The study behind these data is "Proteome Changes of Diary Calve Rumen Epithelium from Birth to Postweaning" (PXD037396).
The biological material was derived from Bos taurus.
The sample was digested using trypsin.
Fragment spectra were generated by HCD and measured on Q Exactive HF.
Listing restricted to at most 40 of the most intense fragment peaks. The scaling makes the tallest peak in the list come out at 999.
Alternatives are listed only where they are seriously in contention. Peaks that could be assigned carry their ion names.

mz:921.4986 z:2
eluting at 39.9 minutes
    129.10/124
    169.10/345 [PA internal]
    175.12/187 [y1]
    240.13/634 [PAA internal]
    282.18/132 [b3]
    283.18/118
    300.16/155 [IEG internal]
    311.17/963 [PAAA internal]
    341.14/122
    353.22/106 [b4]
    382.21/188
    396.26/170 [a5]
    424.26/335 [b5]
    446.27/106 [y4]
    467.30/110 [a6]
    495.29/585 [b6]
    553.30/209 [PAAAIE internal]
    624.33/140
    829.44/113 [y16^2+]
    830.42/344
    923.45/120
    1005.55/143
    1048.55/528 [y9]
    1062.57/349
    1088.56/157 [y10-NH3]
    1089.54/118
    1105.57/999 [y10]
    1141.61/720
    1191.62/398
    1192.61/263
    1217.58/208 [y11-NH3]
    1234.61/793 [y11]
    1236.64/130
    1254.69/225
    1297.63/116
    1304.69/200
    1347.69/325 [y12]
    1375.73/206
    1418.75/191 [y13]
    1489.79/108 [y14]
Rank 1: ALPAAAIEGPAYNR(cit)ALSR - very high, 99%
Modified residues: citrullination on R14 | Theoretical neutral mass: 1840.9795 Da | Bond coverage: 10 of 17 | Protein: Heat shock protein beta-1 (HSPB1, Q3T149) | Protein positions: 58-75 | Organism: Bos taurus | Observed mass: 1840.983 Da